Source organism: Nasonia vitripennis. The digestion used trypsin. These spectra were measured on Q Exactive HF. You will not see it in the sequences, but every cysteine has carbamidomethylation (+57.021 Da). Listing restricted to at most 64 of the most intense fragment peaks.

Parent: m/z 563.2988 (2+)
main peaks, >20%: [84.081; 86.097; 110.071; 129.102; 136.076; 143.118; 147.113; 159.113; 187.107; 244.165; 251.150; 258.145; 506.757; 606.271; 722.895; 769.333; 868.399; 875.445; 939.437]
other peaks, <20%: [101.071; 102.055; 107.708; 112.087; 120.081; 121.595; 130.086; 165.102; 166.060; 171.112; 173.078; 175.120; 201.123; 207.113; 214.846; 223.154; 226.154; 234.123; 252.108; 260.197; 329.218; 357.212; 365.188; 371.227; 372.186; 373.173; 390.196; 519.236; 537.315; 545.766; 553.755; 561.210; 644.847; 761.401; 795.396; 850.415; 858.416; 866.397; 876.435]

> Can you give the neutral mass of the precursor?
In daltons, 1124.583, from (m/z − 1.00728) × 2.

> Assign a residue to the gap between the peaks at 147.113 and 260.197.
Gap of 113.084 observed, consistent with residue mass 113.084 for leucine or isoleucine (L/I).

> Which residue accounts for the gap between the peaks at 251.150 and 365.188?
The interval measures 114.038 and matches asparagine (N), residue mass 114.043.

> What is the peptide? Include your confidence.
{"LHNSAVDELK": 0.99}

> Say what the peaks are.
147.113: y1 | 260.197: y2 | 761.401: y7 | 875.445: y8 | 506.757: y9^2 | 251.150: b2 | 365.188: b3 | 866.397: b8 | 129.102: y1-18 | 130.086: y1-17 | 371.227: y3-18 | 858.416: y8-17 | 223.154: a2 | 372.186: internal NSAV | 373.173: internal SAVD | 84.081: imm K-17 | 86.097: imm L/I | 102.055: imm E | 110.071: imm H
Probable second peptide in the scan: SVAVYSEQDK, charge 2, m/z 563.28; its peaks: 187.107: b2 | 258.145: b3 | 357.212: b4 | 390.196: y3 | 519.236: y4 | 606.271: y5 | 769.333: y6 | 868.399: y7 | 939.437: y8